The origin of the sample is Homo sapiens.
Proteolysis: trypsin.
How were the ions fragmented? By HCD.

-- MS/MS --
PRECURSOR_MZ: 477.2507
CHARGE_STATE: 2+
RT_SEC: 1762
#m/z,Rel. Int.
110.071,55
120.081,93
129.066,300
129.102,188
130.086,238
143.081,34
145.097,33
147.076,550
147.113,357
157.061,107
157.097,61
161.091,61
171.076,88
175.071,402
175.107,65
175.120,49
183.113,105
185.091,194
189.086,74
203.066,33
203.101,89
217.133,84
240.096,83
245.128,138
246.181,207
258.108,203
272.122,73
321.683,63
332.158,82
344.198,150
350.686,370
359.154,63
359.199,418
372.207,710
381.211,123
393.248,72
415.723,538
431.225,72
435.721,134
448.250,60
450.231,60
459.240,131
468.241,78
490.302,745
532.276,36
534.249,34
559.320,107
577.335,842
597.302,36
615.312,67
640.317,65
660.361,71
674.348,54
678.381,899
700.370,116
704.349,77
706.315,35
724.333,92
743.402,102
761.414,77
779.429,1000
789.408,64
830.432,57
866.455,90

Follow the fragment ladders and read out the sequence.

The neutral mass is 952.487 Da for the 2+ precursor at m/z 477.2507.

Take water plus a proton (19.018) as the start and read the y series from the C-terminus:
y1 147.113: +128.095 = K
y2 246.181: +99.068 = V
y3 393.248: +147.067 = F
y4 490.302: +97.054 = P
y5 577.335: +87.033 = S
y6 678.381: +101.046 = T
y7 779.429: +101.048 = T
y8 866.455: +87.026 = S
Mass difference, last y ion to MH+: 87.04 = S

With a calculated mass of 952.487 Da, SSTTSPFVK is the matched peptide.

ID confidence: 0.99
Ions assigned: 147.113 y1, 246.181 y2, 393.248 y3, 490.302 y4, 577.335 y5, 678.381 y6, 779.429 y7, 866.455 y8, 175.071 b2, 129.102 y1-H2O, 130.086 y1-NH3, 559.320 y5-H2O, 761.414 y7-H2O, 381.211 y7-H2O^2+, 157.061 b2-H2O, 258.108 b3-H2O, 359.154 b4-H2O, 147.076 a2, 468.241 parent-H2O^2+, 157.097 int SP-CO, 161.091 int ST-CO, 171.076 int ST-H2O, 175.107 int TT-CO, 185.091 int SP, 189.086 int ST, 203.101 int TT, 217.133 int PF-CO, 245.128 int PF, 332.158 int SPF, 344.198 int PFV, 431.225 int SPFV, 120.081 imm(F)